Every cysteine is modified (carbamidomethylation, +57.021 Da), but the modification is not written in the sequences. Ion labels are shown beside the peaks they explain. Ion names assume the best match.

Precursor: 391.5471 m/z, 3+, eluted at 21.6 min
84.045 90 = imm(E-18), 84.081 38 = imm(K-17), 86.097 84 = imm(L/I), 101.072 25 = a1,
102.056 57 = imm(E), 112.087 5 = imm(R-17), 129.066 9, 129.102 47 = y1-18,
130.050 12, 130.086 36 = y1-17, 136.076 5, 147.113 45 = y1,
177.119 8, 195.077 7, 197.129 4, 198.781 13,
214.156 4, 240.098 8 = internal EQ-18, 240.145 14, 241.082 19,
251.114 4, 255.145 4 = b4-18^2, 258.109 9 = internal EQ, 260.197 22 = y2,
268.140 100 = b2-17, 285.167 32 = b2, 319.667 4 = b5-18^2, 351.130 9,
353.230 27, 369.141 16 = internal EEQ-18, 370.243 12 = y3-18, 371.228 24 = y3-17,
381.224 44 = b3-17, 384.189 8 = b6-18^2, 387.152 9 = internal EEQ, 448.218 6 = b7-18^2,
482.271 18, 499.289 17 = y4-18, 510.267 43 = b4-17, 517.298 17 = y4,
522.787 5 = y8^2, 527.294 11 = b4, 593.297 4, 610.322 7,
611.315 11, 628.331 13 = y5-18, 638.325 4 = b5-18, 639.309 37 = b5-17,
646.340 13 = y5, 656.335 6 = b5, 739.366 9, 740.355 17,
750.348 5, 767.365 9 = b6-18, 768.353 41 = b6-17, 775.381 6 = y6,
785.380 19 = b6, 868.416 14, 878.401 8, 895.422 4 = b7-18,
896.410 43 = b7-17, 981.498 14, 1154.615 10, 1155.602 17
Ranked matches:
1. QRIEEEQLK, almost certain, 99%
Monoisotopic mass: 1171.6197 Da
Cleavages seen: 8 of 8
Precursor neutral mass: 1171.619 Da
Order not fixed by the main ion series: none

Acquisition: Experimental condition: organism: Treponema phagedenis; material: cell pellet. Proteins were digested with trypsin. The mass spectrometer was Q Exactive.